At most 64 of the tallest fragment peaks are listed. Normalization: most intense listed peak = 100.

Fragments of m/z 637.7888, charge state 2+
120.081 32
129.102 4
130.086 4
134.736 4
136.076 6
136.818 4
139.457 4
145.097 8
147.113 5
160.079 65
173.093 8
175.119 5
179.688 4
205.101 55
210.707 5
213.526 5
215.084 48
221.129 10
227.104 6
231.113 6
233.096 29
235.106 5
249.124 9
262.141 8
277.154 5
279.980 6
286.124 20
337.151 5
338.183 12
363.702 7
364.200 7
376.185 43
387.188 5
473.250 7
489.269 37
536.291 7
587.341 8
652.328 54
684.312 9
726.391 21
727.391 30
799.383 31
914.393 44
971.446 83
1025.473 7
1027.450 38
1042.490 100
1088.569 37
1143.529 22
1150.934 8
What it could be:
- MTAGN[Deamidated]FYLNDK, 65%
- MTAGN[Deamidated]FYINDK, 30%
Observed mass: 1273.563 Da
Matched peaks, assuming the first:
F immonium 120.081
y1-H2O 129.102
y1-NH3 130.086
Y immonium 136.076
int. TA-CO 145.097
y1 147.113
int. TA 173.093
a2 205.101
b2-H2O 215.084
b2 233.096
y2 262.141
int. YL 277.154
b3-H2O 286.124
y3 376.185
y4 489.269
y5 652.328
y8 971.446
y9-NH3 1025.473
y9 1042.490
y10 1143.529

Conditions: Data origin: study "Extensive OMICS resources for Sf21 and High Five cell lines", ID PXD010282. Species in the dataset: Spodoptera frugiperda and Trichoplusia ni. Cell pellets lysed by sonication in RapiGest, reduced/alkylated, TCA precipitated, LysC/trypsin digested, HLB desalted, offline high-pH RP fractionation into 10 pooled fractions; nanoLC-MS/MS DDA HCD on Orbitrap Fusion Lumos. The peptides come from proteins digested with trypsin. Fragments with a clear isotope pattern were recalculated as singly charged ions.